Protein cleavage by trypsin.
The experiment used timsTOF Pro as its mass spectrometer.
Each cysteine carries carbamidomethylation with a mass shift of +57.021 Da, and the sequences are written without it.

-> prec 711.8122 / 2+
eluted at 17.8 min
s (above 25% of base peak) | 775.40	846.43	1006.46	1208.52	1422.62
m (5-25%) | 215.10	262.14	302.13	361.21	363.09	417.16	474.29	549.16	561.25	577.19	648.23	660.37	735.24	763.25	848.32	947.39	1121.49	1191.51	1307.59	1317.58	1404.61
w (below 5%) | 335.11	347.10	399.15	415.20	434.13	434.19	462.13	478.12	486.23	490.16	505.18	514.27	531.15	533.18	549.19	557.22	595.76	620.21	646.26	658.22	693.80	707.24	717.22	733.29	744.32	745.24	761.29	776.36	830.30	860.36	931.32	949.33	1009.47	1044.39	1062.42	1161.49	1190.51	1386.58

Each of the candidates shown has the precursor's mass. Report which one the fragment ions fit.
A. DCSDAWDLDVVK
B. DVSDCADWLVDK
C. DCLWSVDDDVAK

B, DVSDCADWLVDK. Per candidate, the matched b and y ions number 5 for A, 20 for B and 1 for C.

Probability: 99%
Assignments:
| m/z | ion |
|---|---|
| 215.10 | b2+ |
| 262.14 | y2+ |
| 302.13 | b3+ |
| 347.10 | internal DCA |
| 361.21 | y3+ |
| 363.09 | internal SDC |
| 399.15 | b4-H2O+ |
| 415.20 | internal DWL |
| 417.16 | b4+ |
| 434.13 | internal SDCA |
| 462.13 | internal DCAD |
| 474.29 | y4+ |
| 486.23 | internal ADWL |
| 514.27 | internal DWLV |
| 533.18 | internal CADW |
| 549.19 | a5+ |
| 561.25 | y9++ |
| 577.19 | b5+ |
| 595.76 | y10-H2O++ |
| 648.23 | b6+ |
| 660.37 | y5+ |
| 745.24 | b7-H2O+ |
| 763.25 | b7+ |
| 775.40 | y6+ |
| 846.43 | y7+ |
| 931.32 | b8-H2O+ |
| 949.33 | b8+ |
| 1006.46 | y8+ |
| 1062.42 | b9+ |
| 1121.49 | y9+ |
| 1161.49 | b10+ |
| 1190.51 | y10-H2O+ |
| 1208.52 | y10+ |
| 1307.59 | y11+ |
| 1422.62 | precursor+ |